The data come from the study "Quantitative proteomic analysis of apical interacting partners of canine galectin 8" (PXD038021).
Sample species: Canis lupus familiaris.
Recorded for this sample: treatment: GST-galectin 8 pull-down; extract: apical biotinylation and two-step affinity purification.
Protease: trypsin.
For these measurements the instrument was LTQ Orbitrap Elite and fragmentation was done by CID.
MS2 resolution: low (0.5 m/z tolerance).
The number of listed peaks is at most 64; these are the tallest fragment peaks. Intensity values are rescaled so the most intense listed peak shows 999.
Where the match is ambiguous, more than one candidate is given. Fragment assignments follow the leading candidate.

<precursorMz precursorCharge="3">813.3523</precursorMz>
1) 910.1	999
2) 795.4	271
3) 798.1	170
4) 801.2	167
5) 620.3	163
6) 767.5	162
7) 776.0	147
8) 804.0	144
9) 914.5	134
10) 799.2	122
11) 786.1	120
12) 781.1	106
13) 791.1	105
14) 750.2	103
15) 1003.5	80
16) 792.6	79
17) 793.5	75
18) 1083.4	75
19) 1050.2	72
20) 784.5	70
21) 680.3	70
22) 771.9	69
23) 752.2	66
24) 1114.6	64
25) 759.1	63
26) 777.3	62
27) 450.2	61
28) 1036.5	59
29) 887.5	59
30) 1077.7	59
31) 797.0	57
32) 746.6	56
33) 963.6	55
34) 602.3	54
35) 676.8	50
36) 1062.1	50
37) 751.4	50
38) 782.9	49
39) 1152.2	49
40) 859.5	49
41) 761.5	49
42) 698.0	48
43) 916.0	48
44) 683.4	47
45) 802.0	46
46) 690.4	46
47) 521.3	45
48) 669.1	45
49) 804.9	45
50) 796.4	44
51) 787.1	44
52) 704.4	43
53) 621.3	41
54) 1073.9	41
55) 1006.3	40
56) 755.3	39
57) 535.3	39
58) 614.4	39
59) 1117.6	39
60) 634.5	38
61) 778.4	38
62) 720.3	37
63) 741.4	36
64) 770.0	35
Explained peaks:
mz,ion
910.1,y16++
795.4,y6-NH3
620.3,b5
767.5,y13++
776.0,y20+++
602.3,b5-H2O
683.4,y11++
521.3,b4
796.4,y6-NH3 13C
621.3,b5 13C
Best hit: LC(+57.02)C(+57.02)SVPTSPATTIC(+47.98)SSDKFC(+57.02)R (35%)